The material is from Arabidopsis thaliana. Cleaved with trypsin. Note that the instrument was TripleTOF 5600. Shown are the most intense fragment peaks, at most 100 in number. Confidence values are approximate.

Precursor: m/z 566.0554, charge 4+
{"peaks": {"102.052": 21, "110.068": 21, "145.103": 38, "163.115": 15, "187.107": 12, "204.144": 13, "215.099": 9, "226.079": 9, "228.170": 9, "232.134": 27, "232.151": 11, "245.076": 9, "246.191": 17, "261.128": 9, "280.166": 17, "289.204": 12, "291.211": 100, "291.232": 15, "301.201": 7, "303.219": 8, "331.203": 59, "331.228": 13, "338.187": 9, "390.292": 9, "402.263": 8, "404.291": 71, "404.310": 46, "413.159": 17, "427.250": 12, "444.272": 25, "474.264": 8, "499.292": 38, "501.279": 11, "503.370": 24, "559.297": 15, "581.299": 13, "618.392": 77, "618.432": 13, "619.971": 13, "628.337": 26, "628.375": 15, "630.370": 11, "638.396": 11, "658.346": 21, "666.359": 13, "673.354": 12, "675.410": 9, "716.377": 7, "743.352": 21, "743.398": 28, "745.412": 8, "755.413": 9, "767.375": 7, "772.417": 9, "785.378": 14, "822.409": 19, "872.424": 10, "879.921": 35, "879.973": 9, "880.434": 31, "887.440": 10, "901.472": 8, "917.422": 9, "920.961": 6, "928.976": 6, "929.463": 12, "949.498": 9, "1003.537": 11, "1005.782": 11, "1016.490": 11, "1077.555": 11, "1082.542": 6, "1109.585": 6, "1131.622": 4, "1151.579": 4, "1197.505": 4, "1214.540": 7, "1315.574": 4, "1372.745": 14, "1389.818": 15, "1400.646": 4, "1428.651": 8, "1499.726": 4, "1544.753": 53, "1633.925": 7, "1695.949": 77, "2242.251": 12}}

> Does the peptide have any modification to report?
Yes. Mods: an iTRAQ 4-plex tag on the N-terminus, an iTRAQ 4-plex tag on K10 and an iTRAQ 4-plex tag on K17.

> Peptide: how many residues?
Number of residues: 17.

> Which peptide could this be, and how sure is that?
(+144.10)-SVPAEDENGK(+144.10)NDVDVLK(+144.10)
Probability: 0.99

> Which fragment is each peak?
y1 (291.211), y2 (404.291), y3 (503.370), y4 (618.392), y10 (1389.818), b2 (331.203), b4 (499.292), b5 (628.337), b7 (872.424), b10 2+ (658.346), b12 (1544.753), b13 2+ (822.409), b14 2+ (879.921), b15 2+ (929.463), y10-NH3 (1372.745), b15-NH3 2+ (920.961), a1 (204.144), a2 (303.219), int(GK(+144.10)ND) (559.297)

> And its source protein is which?
Sister chromatid cohesion protein PDS5 homolog A (PDS5A, B6EUB3), residues 1170 to 1186 (other genes whose proteins hold it: 4).